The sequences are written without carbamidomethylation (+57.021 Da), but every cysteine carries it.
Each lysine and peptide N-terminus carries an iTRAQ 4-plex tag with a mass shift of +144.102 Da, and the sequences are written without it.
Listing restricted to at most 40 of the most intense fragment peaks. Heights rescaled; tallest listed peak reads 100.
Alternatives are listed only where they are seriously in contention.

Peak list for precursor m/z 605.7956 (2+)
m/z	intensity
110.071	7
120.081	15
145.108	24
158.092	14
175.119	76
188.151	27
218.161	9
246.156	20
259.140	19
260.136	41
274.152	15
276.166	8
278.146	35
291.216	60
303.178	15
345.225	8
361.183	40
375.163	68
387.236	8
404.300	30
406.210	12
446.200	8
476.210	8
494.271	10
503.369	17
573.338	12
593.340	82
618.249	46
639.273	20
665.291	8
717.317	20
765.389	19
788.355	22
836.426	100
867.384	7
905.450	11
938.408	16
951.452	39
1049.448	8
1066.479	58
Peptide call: DN(deam)AGDVAFTR, 0.99
Chemical formula: C48[13C]3H79N14[15N]O19; Calculated mass: 1209.5748 Da; Mass error: +1.6 ppm; Explained intensity: 59%; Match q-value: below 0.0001; From protein: Lactotransferrin (Ltf, P08071); Location: 219-228; Organism: Mus musculus; Order taken from the database: G4-D5
Explained peaks: 120.081: imm F, 145.108: intact tag, 158.092: y1-NH3, 175.119: y1, 259.140: y2-NH3, 260.136: b1, 276.166: y2, 375.163: b2, 406.210: y3-NH3, 446.200: b3, 494.271: y4, 593.340: y5, 618.249: b5, 717.317: b6, 765.389: y7, 788.355: b7, 836.426: y8, 951.452: y9

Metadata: Origin (species): Mus musculus. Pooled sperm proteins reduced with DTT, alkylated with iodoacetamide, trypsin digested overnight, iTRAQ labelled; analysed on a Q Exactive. The sample: material: sperm; itraq mix: Cmtm4 knockout and wild type. For digestion, trypsin was used. Measured on Q Exactive.